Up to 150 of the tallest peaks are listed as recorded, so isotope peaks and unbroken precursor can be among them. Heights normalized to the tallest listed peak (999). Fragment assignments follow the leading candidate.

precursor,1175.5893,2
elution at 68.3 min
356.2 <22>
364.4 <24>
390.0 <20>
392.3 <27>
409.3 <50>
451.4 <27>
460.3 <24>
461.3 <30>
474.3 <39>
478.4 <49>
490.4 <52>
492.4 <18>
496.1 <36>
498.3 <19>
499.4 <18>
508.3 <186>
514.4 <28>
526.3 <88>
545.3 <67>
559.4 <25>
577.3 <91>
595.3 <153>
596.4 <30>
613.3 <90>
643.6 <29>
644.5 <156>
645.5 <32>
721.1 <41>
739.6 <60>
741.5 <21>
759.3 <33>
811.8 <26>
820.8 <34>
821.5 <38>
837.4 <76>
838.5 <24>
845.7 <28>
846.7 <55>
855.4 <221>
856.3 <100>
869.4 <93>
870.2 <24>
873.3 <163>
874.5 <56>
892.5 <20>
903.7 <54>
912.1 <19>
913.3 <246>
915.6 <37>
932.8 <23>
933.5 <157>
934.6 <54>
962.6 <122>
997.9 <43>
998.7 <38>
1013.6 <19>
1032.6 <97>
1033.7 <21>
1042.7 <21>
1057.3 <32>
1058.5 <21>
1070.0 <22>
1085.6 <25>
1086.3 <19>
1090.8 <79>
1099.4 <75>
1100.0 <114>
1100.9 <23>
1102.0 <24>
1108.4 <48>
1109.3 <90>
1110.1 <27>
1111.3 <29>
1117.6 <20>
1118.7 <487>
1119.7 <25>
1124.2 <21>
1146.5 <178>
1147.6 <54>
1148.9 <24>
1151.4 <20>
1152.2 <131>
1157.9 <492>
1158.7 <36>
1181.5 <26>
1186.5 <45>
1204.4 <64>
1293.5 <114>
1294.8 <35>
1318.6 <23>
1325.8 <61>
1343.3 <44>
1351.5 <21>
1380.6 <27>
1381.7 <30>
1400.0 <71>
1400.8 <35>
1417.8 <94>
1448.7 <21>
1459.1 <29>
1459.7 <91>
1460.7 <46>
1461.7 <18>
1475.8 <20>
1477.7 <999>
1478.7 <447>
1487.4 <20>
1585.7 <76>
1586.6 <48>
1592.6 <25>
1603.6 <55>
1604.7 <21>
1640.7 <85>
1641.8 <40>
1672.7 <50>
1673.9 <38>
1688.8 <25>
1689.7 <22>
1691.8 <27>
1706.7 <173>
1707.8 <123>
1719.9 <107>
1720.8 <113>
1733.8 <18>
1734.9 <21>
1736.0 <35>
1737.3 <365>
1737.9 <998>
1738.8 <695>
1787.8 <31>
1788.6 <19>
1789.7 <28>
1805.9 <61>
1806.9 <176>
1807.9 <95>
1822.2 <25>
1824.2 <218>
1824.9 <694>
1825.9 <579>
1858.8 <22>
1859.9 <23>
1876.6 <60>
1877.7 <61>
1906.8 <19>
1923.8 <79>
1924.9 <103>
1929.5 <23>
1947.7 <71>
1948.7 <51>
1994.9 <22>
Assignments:
474.3	y4
545.3	y5 +A
644.5	y6 +V
759.3	y7 +D
933.5	y9 +SS
1146.5	y11 +NV
1293.5	y12 +F
1380.6	y13 +S
1477.7	y14 +P
1640.7	y15 +Y
820.8	y15^2+
1737.9	y16 +P
869.4	y16^2+
1824.9	y17 +S
913.3	y17^2+
962.6	y18^2+ +V
1994.9	y19 +A
1070.0	y21^2+ +GS
1118.7	y22^2+ +P
356.2	b5
526.3	b7 +AV
613.3	b8 +S
873.3	b10 +PY
1204.4	b13 +PSF
1318.6	b14 +N
1417.8	b15 +V
1706.7	b18 +SSD
1805.9	b19 +V
1100.0	b23^2+
1459.7	y14-H2O
1806.9	y17-H2O
508.3	b7-H2O
595.3	b8-H2O
855.4	b10-H2O
1186.5	b13-H2O
1787.8	b19-H2O
1858.8	b20-H2O
1032.6	y10 or y20-H2O^2+
596.4	b8-H2O iso1
645.5	y6 iso1
856.3	b10-H2O iso1
874.5	b10 iso1
934.6	y9 iso1
1147.6	y11 iso1
1478.7	y14 iso1
1641.8	y15 iso1
1707.8	b18 iso1
1738.8	y16 iso1
1788.6	b19-H2O iso1
1825.9	y17 iso1
Candidate: GGPGSAVSPYPSFNVSSDVAALHK[+6.0201] - near certain, 99%
PTMs: a heavy SILAC label on K24; Theoretical neutral mass: 2349.1697 Da; Mass error: -2.4 ppm; Backbone bonds with an ion: 18 of 23; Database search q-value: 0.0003; Protein match: Annexin A1 (Anxa1, P10107); Location: 30-53; Protein's organism: Mus musculus; Order not shown by the fragments: G4-S5, A21-H23

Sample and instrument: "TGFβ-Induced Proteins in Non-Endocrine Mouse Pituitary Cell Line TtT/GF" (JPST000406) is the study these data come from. Sample species: Mus musculus. Sample conditions: strain: TtT/GF; material: cultured cells; silac mix: vehicle (light) and TGFβ (heavy); fraction: fraction 16. Digestion of the proteins employed trypsin. What were the spectra measured on? LTQ Orbitrap. Fragment m/z values are accurate only to about 0.5.